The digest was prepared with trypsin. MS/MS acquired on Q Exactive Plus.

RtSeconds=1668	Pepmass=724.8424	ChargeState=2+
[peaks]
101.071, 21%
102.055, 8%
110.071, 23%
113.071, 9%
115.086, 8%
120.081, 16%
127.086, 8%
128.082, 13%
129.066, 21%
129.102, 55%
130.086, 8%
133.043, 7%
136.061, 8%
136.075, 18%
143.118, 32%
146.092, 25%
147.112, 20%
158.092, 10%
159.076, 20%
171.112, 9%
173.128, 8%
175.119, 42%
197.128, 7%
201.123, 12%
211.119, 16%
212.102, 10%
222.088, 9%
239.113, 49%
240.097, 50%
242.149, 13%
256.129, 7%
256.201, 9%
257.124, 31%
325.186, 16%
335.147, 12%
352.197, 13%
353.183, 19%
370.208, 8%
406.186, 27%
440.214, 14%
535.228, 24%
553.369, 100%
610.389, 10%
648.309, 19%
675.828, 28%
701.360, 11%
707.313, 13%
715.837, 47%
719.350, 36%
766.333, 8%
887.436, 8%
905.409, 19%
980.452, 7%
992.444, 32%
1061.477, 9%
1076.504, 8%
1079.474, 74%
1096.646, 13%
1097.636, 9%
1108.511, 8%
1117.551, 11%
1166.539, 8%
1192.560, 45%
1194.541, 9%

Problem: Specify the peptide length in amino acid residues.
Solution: 12 amino acid residues.

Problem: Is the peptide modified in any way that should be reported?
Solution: Yes, it bears carbamidomethylation on E6 and carbamidomethylation on C11.

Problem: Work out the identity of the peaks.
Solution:
| m/z | ion |
|---|---|
| 1079.474 | y9 |
| 240.097 | b2-NH3 |
| 239.113 | b2-H2O |
| 715.837 | precursor-H2O(2+) |
| 1192.560 | y10 |
| 175.119 | y1 |
| 719.350 | y6 |
| 992.444 | y8 |
| 257.124 | b2 |
| 406.186 | y3 |
| 535.228 | y4 |
| 101.071 | a1 |
| 353.183 | b3-NH3 |
| 648.309 | y5 |
| 905.409 | y7 |
| 440.214 | b4-NH3 |
| 352.197 | b3-H2O |
| 242.149 | int(QI) |
| 335.147 | y2 |
| 201.123 | int(IS) |
| 158.092 | y1-NH3 |
| 102.055 | Imm-E |
| 370.208 | b3 |
| 173.128 | int(IS-CO) |
| 133.043 | Imm-C(cam) |

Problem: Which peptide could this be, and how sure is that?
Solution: QQISSE[Carbamidomethyl]ALEAC[Carbamidomethyl]R
Estimated confidence: probable, 90%
Could also be: nothing close